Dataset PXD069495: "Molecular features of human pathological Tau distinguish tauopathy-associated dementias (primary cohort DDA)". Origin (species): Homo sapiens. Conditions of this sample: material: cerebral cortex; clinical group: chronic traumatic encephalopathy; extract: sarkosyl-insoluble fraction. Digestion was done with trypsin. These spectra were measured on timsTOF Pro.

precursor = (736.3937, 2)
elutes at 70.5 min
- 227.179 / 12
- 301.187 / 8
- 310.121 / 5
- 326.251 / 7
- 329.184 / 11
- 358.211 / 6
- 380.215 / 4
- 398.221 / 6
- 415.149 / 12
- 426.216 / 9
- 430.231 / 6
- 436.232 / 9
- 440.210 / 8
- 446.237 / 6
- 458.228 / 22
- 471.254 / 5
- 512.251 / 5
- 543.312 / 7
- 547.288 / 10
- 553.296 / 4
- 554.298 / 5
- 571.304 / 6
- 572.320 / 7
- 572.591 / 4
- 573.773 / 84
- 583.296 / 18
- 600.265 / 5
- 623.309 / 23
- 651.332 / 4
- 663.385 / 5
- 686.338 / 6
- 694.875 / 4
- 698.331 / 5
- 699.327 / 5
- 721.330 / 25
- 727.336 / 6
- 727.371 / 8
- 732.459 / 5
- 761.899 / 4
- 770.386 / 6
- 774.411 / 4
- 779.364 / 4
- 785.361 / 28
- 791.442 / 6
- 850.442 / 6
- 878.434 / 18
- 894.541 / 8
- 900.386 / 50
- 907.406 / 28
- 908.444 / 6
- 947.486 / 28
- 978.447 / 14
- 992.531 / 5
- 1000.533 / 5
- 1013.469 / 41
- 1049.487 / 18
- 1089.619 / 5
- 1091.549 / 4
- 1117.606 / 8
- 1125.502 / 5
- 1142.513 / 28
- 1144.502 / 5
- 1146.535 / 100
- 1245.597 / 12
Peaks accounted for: {"b2": 227.179, "internal-PAAW": 426.216, "y4": 446.237, "y5": 547.288, "y10(2+)": 573.773, "internal-PAAWC(pam)": 600.265, "y11(2+)": 623.309, "y6": 721.330, "y7": 907.406, "y8": 978.447, "y9": 1049.487, "y10": 1146.535, "y11": 1245.597}
Shortlist:
1. ILVPAAWC(pam)TVGRD, probability 99%
Modifications: propionamide on C8
Precursor error: +5.1 ppm
Matched intensity: 42%
Backbone bonds with an ion: 8 of 12
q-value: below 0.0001
Protein: N-terminal EF-hand calcium-binding protein 2 (NECAB2, Q7Z6G3)
Position in protein: 374-386
Stretches of unproven order: V10-D13
Likely also present: TGGLEIDSDFGGFR (2+, m/z 735.85): b4 329.184, y4 436.232, b5 458.228, y5 583.296, b7 686.338, y6 698.331, y7 785.361, y8 900.386, y9 1013.469, y10 1142.513